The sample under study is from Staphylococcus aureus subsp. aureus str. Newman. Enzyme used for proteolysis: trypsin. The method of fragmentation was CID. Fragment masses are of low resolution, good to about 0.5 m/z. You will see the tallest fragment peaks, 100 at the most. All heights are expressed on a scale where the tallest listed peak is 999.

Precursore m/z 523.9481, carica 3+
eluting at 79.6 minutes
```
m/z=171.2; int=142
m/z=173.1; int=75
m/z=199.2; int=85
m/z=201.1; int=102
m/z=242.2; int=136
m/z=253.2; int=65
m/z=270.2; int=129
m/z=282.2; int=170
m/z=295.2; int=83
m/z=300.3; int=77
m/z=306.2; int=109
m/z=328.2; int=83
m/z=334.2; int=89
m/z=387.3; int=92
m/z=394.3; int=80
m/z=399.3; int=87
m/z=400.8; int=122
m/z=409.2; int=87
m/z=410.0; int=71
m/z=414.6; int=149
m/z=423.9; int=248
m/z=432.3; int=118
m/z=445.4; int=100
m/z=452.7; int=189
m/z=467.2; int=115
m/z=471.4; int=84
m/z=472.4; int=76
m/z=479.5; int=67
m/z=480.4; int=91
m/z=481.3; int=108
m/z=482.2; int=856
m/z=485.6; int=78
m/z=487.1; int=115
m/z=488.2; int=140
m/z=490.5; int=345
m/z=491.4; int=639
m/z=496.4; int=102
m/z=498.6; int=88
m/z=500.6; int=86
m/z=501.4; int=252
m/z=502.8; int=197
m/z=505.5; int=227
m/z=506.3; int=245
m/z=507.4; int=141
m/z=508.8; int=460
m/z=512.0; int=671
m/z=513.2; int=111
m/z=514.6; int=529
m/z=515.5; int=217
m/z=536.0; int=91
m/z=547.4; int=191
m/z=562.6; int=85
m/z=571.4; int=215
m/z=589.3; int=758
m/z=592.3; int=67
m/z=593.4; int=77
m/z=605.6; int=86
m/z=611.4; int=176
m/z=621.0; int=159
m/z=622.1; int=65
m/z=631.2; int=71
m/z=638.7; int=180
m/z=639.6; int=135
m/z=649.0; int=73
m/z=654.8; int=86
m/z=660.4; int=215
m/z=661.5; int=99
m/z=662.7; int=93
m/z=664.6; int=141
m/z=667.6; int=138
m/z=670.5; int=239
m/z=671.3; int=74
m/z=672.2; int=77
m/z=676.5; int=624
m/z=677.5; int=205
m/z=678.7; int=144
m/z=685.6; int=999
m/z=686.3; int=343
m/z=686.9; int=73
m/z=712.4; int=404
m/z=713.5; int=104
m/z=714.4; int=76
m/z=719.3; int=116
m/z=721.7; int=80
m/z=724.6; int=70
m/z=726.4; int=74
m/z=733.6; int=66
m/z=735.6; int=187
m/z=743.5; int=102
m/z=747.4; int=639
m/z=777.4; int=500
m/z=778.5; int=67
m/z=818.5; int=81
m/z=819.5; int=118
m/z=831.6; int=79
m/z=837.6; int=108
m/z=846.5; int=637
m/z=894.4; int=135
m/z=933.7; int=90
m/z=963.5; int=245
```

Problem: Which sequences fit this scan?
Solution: KFTIVPSWETYAK - confident

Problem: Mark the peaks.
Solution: y4 (482.2), b5 (589.3), y8++ (491.4), b12++ (712.4), b4 (490.5), y5 (611.4), b7++ (387.3), b8++ (480.4), y6++ (399.3), b5++ (295.2), y12++ (721.7), y5-H2O (593.4)

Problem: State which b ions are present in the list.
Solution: b4, b5, b7, b8 and b12.

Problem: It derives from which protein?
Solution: Ribosomal protein L11 methyltransferase (prmA, A6QHC1), residues 124 to 136.

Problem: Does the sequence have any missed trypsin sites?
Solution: Yes, 1; the enzyme did not cut after K1.